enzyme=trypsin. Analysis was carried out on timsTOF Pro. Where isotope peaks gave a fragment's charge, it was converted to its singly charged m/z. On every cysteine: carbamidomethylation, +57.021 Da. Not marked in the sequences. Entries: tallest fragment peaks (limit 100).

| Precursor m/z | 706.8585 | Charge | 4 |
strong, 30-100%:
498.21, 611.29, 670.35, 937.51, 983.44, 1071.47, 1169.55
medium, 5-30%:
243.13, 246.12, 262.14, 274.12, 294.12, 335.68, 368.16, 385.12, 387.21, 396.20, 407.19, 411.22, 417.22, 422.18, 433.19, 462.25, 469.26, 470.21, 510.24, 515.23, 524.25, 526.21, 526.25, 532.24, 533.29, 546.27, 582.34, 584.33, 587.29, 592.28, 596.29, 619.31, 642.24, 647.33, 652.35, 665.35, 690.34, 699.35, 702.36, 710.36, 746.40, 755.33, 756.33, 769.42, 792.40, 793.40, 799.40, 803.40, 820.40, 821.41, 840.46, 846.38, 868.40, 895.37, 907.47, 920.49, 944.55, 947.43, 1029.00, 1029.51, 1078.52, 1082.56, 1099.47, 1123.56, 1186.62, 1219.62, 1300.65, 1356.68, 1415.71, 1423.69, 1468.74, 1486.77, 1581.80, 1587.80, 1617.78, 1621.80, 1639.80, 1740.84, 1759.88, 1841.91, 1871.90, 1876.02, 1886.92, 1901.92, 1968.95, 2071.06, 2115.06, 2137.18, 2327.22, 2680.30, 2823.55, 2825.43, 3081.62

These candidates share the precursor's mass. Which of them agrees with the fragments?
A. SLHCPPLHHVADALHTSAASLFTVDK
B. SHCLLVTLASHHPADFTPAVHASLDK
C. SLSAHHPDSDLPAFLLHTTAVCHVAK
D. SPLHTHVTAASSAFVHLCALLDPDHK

SHCLLVTLASHHPADFTPAVHASLDK, labeled B. Looking at matched b and y ions, we get 6 for A, 24 for B, 3 for C and 0 for D.

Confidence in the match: near certain
Labelled peaks: 262.14 y2, 335.68 y6++, 385.12 b3, 387.21 internal CLL, 433.19 internal ASHH, 462.25 y4, 469.26 y9++, 498.21 b4, 532.24 internal PADFT, 533.29 y5, 596.29 b16+++, 611.29 b5, 652.35 y6-H2O, 670.35 y6, 702.36 precursor-H2O++++, 710.36 b6, 769.42 y7, 793.40 b7-H2O, 803.40 y15++, 820.40 b15++, 840.46 y8, 920.49 y9-NH3, 937.51 y9, 1082.56 b10, 1219.62 b11, 1300.65 y12, 1356.68 b12, 1468.74 y14, 1587.80 y15-H2O, 1621.80 b15-H2O, 1639.80 b15, 2115.06 y20, 2327.22 y22